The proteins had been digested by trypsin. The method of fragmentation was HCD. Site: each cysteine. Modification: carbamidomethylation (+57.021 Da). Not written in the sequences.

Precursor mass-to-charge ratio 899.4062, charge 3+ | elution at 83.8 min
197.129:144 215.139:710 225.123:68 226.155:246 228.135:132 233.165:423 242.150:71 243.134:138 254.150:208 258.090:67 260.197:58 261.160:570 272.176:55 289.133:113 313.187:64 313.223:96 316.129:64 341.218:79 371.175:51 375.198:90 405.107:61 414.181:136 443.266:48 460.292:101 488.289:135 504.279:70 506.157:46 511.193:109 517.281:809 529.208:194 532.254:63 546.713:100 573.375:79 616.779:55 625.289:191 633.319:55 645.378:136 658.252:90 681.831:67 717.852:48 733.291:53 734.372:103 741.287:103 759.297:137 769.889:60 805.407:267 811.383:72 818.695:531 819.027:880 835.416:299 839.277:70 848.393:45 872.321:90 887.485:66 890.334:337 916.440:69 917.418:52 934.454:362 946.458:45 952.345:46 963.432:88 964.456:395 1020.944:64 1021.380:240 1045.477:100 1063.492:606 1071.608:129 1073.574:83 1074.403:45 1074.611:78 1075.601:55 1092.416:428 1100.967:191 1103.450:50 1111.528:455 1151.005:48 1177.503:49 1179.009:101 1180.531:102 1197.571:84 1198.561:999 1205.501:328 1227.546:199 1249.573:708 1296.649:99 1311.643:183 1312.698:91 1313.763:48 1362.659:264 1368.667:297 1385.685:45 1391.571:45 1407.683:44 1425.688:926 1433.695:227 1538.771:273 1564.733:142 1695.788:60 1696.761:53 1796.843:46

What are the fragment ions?
260.197 y(2) +LK, 517.281 y(4) +PC, 645.378 y(5) +K, 805.407 y(6) +C, 934.454 y(7) +E, 1063.492 y(8) +E, 532.254 y(8)(2+), 1249.573 y(9) +W, 625.289 y(9)(2+), 1362.659 y(10) +L, 681.831 y(10)(2+), 1433.695 y(11) +A, 1564.733 y(12) +M, 1695.788 y(13) +M, 848.393 y(13)(2+), 963.432 y(15)(2+) +ET, 1020.944 y(16)(2+) +N(+0.98), 1100.967 y(17)(2+) +C, 1179.009 y(19)(2+) +GV, 1227.546 y(20)(2+) +P, 818.695 y(20)(3+), 243.134 b(2) +EL, 916.440 y(7)-H2O, 917.418 y(7)-NH3, 1045.477 y(8)-H2O, 616.779 y(9)-NH3(2+), 225.123 b(2)-H2O, 215.139 a(2), 254.150 internal PGV, 371.175 internal PCL, 405.107 internal CN(+0.98)E, 414.181 internal PGVC, 506.157 internal CN(+0.98)ET, 529.208 internal PGVCN(+0.98), 658.252 internal PGVCN(+0.98)E, 819.027 y(20)(3+) isotope

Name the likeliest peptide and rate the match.
ELPGVCN(+0.98)ETMMALWEECKPCLK
Match confidence: 99%